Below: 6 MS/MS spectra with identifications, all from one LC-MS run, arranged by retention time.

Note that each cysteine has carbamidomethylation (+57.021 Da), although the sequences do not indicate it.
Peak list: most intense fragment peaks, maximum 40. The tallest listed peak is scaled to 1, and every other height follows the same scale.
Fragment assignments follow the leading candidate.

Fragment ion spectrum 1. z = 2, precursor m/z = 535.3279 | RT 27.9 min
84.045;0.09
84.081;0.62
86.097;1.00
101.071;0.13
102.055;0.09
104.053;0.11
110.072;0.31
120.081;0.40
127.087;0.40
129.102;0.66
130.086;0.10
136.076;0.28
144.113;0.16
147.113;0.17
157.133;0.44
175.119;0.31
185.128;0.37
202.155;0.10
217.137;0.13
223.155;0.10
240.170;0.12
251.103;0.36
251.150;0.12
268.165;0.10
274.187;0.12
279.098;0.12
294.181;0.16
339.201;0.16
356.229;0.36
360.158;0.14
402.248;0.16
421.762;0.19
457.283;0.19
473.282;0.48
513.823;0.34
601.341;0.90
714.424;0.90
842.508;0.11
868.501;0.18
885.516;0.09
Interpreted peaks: [(175.119, "y1"), (274.187, "y2"), (402.248, "y3"), (473.282, "y4"), (601.341, "y5"), (714.424, "y6"), (421.762, "y7^2"), (457.283, "y8^2"), (356.229, "b3"), (339.201, "b3-17"), (129.102, "a1"), (84.045, "imm(Q-17)"), (84.081, "imm(K-17)"), (86.097, "imm(L/I)"), (101.071, "imm(Q)")]
Best candidate: [+43.0058]-LAKLQAQVR (secure, 99%)

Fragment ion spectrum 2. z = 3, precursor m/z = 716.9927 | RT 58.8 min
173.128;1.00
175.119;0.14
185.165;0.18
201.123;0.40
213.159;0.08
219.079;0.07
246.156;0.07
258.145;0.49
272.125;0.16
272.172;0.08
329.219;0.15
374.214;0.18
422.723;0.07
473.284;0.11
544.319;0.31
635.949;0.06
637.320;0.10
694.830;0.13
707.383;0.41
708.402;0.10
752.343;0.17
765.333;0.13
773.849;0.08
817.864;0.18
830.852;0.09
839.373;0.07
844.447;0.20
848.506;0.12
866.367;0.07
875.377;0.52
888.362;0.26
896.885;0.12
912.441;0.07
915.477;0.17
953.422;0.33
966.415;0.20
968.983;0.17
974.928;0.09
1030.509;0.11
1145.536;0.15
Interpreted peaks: [(175.119, "y1"), (246.156, "y2"), (374.214, "y3"), (473.284, "y4"), (544.319, "y5"), (707.383, "y6"), (844.447, "y7"), (422.723, "y7^2"), (915.477, "y8"), (1030.509, "y9"), (1145.536, "y10"), (637.320, "y11^2"), (694.830, "y12^2"), (752.343, "y13^2"), (817.864, "y14^2"), (875.377, "y15^2"), (953.422, "y17^2"), (635.949, "y17^3"), (866.367, "y15-18^2"), (272.125, "internal-GVD")]
Best candidate: [+43.0058]-SLGVDMDDKDDAHYAVQAR (secure, 99%)

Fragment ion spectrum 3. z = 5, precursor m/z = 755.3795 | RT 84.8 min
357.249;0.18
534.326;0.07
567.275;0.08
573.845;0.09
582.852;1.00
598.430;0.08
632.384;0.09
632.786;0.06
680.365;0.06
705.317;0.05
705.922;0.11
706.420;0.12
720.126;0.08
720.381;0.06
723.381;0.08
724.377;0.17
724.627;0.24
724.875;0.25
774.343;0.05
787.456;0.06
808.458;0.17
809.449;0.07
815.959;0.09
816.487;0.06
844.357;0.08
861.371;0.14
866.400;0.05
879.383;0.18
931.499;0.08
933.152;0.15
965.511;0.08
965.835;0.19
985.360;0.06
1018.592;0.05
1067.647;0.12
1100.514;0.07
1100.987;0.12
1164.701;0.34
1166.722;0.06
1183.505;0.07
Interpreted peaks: [(357.249, "y3"), (598.430, "y5"), (1067.647, "y9"), (534.326, "y9^2"), (1164.701, "y10"), (582.852, "y10^2"), (632.384, "y11^2"), (705.922, "y12^2"), (787.456, "y13^2"), (815.959, "y14^2"), (933.152, "y24^3"), (965.511, "y25^3"), (705.317, "b6"), (879.383, "b8"), (573.845, "y10-18^2"), (774.343, "b7-18"), (861.371, "b8-18"), (567.275, "internal-PPKED"), (680.365, "internal-PPKEDI"), (706.420, "y12^2 iso1")]
Best candidate: EKENGFSSPPQIKDEPEDDGYFVPPKEDIKPLK (probable, 90%)

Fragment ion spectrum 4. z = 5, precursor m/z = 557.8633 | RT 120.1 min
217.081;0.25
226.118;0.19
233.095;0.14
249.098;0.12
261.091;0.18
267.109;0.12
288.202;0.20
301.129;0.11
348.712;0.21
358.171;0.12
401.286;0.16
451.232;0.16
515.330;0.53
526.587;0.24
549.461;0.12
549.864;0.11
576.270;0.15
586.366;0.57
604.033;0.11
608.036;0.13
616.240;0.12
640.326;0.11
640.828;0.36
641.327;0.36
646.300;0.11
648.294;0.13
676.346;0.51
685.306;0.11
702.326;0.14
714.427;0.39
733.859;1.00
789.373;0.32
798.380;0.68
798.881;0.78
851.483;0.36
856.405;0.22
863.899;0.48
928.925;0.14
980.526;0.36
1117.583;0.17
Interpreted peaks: [(288.202, "y2"), (401.286, "y3"), (515.330, "y4"), (586.366, "y5"), (714.427, "y6"), (851.483, "y7"), (980.526, "y8"), (1117.583, "y9"), (640.828, "y10^2"), (676.346, "y11^2"), (451.232, "y11^3"), (733.859, "y12^2"), (798.380, "y13^2"), (863.899, "y14^2"), (576.270, "y14^3"), (648.294, "y16^3"), (358.171, "b3"), (789.373, "y13-18^2"), (217.081, "internal-ES"), (233.095, "internal-EM-28"), (249.098, "internal-HE-18"), (261.091, "internal-EM"), (267.109, "internal-HE"), (301.129, "internal-YH"), (641.327, "y10^2 iso1"), (798.881, "y13^2 iso1")]
Best candidate: [+43.0058]-DAKDKLESEMEDAYHEHQANLLR (secure, 99%)

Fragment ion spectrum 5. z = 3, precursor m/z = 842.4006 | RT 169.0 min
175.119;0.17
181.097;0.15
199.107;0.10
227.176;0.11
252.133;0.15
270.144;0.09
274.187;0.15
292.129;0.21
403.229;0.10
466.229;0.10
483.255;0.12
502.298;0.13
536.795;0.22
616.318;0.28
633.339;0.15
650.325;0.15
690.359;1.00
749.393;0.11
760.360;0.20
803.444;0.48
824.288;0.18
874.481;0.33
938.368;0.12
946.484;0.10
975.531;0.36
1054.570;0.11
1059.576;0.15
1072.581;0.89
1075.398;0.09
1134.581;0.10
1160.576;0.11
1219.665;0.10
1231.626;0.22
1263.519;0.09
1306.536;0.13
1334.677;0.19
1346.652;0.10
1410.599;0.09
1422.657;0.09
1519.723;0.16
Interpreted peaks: [(175.119, "y1"), (403.229, "y3"), (502.298, "y4"), (633.339, "y5"), (690.359, "y6"), (803.444, "y7"), (874.481, "y8"), (975.531, "y9"), (1072.581, "y10"), (536.795, "y10^2"), (1334.677, "y12"), (1306.536, "b12"), (616.318, "y5-17"), (1054.570, "y10-18"), (181.097, "internal-PT-18"), (199.107, "internal-PT"), (252.133, "internal-PTA-18"), (270.144, "internal-PTA"), (292.129, "internal-GYA")]
Best candidate: [+43.0058]-AGYAGEDCPKVDFPTAIGMVVER (probable, 85%); or AGYAGEDCPK[+43.0058]VDFPTAIGMVVER (outside chance, 15%)
The doubt is over which residue is modified.

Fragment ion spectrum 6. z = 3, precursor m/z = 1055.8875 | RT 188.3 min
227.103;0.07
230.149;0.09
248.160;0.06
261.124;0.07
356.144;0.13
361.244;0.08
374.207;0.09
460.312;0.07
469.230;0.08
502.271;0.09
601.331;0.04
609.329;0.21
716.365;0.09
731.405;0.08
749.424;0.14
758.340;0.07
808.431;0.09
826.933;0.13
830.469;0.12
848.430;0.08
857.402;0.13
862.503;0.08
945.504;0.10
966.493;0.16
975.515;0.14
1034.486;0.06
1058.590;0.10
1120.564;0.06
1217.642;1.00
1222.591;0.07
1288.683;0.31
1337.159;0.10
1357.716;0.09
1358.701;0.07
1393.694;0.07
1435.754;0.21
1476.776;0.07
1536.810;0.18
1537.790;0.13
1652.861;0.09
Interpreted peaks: [(248.160, "y2"), (361.244, "y3"), (460.312, "y4"), (749.424, "y7"), (862.503, "y8"), (1217.642, "y11"), (609.329, "y11^2"), (1288.683, "y12"), (1435.754, "y13"), (1536.810, "y14"), (230.149, "b2"), (731.405, "b6"), (830.469, "b7"), (945.504, "b8"), (1058.590, "b9"), (1357.716, "b13"), (966.493, "b18-17^2"), (227.103, "internal-PE"), (261.124, "internal-PY"), (356.144, "internal-PEE"), (374.207, "internal-PYI"), (469.230, "internal-PEEI"), (601.331, "internal-PYIQV"), (716.365, "internal-PYIQVD")]
Best candidate: TKPYIQVDIGGGQTK[+43.0058]TFAPEEISAMVLTK (secure, 99%)

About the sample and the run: The origin of the sample is Homo sapiens. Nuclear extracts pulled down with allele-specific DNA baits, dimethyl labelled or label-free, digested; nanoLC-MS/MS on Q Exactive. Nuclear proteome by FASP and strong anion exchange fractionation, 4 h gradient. Experimental condition: strain: LoVo. Digestion of the proteins employed trypsin. Fragmentation was carried out by HCD.